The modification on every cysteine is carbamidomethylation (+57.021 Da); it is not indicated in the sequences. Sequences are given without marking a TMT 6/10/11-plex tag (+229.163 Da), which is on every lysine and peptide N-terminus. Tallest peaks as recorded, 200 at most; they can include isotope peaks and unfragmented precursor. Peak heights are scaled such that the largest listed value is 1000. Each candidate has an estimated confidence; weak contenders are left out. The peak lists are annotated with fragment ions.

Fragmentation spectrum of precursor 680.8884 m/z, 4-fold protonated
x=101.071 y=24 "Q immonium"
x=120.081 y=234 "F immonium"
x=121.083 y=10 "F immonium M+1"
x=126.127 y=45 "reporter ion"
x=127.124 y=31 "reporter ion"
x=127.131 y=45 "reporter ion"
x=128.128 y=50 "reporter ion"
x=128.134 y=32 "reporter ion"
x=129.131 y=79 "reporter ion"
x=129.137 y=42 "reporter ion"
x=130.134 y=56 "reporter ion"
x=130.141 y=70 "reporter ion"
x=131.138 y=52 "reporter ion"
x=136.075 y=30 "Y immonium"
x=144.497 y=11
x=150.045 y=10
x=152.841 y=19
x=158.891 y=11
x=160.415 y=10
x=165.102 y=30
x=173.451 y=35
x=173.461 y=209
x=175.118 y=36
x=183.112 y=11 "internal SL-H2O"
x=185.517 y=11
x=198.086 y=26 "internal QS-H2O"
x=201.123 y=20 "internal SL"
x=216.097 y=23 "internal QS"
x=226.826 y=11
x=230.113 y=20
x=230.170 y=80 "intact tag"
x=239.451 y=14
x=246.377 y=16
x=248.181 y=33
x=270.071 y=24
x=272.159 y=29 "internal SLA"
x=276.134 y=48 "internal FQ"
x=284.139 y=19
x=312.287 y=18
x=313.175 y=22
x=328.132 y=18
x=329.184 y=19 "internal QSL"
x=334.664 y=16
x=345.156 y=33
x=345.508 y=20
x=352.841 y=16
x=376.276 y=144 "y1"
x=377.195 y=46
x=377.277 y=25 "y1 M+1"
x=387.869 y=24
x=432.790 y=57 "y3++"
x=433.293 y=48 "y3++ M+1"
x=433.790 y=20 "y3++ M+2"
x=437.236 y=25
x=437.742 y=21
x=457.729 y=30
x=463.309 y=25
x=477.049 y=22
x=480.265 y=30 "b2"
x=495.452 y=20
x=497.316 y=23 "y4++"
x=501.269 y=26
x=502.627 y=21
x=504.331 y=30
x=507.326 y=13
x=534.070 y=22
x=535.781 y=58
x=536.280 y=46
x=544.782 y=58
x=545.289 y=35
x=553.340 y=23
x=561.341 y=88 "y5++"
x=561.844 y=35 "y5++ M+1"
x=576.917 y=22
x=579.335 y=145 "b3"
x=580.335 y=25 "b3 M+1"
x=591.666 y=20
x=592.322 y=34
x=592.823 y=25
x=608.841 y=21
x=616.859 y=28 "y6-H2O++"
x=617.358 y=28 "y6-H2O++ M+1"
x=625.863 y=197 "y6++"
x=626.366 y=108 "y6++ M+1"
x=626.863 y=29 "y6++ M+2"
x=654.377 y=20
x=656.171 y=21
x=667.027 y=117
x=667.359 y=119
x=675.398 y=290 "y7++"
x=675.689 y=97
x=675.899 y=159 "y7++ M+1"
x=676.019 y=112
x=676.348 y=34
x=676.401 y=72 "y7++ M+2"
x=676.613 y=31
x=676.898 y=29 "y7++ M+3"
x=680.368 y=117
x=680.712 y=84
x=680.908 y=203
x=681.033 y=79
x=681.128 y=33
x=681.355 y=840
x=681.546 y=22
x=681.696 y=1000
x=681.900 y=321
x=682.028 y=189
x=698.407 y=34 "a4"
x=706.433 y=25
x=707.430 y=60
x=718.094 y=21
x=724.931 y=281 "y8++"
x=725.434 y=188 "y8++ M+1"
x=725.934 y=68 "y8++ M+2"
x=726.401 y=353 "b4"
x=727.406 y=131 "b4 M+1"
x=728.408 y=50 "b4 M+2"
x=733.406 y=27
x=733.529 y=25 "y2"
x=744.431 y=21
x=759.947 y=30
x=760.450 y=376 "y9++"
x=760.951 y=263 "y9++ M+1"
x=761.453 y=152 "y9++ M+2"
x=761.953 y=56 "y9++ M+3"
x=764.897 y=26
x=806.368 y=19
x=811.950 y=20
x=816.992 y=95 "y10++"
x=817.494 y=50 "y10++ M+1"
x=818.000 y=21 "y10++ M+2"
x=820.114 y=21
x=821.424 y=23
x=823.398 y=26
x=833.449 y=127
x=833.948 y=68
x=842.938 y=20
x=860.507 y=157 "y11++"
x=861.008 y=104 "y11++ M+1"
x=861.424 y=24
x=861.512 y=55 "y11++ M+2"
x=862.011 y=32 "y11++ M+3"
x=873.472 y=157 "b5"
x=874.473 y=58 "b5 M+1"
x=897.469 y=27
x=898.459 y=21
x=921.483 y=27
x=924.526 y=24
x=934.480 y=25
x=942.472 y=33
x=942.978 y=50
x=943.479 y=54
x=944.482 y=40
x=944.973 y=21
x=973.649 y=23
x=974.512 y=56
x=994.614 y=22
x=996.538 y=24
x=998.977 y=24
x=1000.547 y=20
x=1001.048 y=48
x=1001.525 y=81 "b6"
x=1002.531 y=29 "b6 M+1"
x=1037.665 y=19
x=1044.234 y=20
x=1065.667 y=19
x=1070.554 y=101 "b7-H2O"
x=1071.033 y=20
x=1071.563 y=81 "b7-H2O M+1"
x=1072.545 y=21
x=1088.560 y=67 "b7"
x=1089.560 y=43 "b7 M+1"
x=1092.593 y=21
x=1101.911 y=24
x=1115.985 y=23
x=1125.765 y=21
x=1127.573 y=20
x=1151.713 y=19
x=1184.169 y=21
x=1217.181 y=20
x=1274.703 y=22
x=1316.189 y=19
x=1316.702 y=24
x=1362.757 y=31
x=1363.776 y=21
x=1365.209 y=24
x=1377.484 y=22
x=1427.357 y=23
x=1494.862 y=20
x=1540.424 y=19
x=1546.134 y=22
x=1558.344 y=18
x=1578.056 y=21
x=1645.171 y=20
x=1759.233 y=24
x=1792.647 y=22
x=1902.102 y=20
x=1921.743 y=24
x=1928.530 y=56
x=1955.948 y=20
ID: YSVFFQSLAVVEQEMKK
Confidence: confident
Next best: none found
PTMs: only the fixed ones
Error: +0.6 ppm
Matched intensity: 46%
Bond coverage: 15 of 16
Residues the ladder does not order: Y1-S2

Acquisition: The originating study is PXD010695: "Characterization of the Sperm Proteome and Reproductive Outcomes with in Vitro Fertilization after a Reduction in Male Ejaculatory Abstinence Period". Source species: Homo sapiens. Conditions of this sample: material: sperm from semen; clinical group: normal. The proteins were cleaved with trypsin. These are HCD spectra acquired on Orbitrap Fusion.